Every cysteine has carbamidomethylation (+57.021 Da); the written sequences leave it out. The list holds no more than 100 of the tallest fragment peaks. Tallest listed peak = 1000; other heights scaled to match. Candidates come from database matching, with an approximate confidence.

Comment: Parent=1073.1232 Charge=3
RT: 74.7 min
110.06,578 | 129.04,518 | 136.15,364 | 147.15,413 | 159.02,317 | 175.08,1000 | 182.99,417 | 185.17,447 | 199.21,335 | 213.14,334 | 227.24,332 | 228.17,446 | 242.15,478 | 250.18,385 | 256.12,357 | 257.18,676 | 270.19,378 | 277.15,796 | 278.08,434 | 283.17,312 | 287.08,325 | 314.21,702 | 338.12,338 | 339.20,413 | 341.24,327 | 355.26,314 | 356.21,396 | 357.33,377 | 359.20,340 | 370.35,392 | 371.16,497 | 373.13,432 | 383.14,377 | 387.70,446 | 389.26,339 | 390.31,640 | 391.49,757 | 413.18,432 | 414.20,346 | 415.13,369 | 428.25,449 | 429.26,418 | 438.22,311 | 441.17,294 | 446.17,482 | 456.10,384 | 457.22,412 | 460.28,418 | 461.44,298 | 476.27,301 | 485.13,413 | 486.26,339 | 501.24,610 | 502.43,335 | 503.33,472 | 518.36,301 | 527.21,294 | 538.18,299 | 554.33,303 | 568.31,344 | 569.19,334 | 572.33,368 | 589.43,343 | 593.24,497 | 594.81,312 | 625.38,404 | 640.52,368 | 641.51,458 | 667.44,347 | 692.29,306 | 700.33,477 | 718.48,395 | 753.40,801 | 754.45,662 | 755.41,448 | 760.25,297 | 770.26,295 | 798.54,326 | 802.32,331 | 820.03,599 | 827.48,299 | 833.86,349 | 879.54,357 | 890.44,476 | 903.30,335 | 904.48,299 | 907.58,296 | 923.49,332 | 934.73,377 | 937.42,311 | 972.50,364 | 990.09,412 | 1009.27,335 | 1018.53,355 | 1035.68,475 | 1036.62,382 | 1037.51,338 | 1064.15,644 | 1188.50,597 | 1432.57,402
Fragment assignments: 175.08 is y1, 593.24 is y5, 753.40 is y6, 890.44 is y7, 538.18 is y9²⁺, 1188.50 is y10, 503.33 is b5, 441.17 is b9²⁺, 700.33 is b13²⁺ or b8-H2O, 1018.53 is y8 or b10, 110.06 is imm(H), 136.15 is imm(Y)
Possible sequences:
  GNTTETGGYHYSMEEMLQLGQHCSMAER (prob. 90%)
Monoisotopic mass: 3216.3369 Da
Precursor mass error: +3.4 ppm
Matched intensity: 15%
Backbone bonds with an ion: 8 of 27
Observed mass: 3216.348 Da
Residues the ladder does not order: G1-E5, T6-Y9, H10-Q18, G20-Q21, S24-E27

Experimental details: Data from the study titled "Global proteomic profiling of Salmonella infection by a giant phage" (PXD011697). Sample: Salmonella phage SPN3US. Recorded for this sample: material: cells; medium: M9CA medium with glucose. The peptides come from proteins digested with trypsin. The experiment used Orbitrap Fusion Lumos as its mass spectrometer. The fragment scans are low resolution (about ±0.5 m/z).